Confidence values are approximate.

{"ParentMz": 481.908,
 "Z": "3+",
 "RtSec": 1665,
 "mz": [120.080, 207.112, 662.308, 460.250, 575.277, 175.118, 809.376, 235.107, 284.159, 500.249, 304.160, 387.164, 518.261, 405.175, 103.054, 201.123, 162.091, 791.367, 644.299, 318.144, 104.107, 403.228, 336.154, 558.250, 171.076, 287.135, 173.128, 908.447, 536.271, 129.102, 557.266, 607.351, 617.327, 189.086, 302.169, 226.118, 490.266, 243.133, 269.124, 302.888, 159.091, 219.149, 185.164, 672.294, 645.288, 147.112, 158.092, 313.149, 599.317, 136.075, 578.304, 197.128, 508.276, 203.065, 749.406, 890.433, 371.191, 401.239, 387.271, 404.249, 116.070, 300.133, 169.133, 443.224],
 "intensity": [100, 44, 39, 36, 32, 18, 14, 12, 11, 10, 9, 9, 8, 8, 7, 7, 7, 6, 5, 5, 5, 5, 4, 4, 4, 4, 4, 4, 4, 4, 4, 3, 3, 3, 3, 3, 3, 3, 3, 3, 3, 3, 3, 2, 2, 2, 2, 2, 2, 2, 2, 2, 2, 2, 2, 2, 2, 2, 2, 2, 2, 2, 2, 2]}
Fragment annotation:
- imm F, 120.080
- y1-NH3, 158.092
- int TS-H2O, 171.076
- int SL-CO, 173.128
- y1, 175.118
- int TS, 189.086
- int SL, 201.123
- int SN[Deamidated], 203.065
- a2, 207.112
- b2, 235.107
- int TSL-H2O, 284.159
- y2-NH3, 287.135
- int TSL, 302.169
- y2, 304.160
- b3-H2O, 318.144
- b3, 336.154
- int TSLV, 401.239
- y3, 403.228
- b4-H2O, 405.175
- y4-NH3, 443.224
- y4, 460.250
- a5, 508.276
- b5-H2O, 518.261
- b5, 536.271
- y5-H2O, 557.266
- y5-NH3, 558.250
- y5, 575.277
- b6-H2O, 617.327
- y6-H2O, 644.299
- y6-NH3, 645.288
- y6, 662.308
- y7-H2O, 791.367
- y7, 809.376
- y8-H2O, 890.433
- y8, 908.447
Ranked matches:
1. SFTSLVFSN[Deamidated]GVER | firm, 99%
Mods: deamidation on N9
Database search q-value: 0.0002
Observed mass: 1442.702 Da

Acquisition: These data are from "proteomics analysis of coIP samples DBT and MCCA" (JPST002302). This sample is of Mus musculus origin. Sample conditions: genotype: wild type; treatment: anti-MCCA antibody pull-down. The protein sample was treated with trypsin for digestion. How were the spectra acquired? On Q Exactive, using HCD.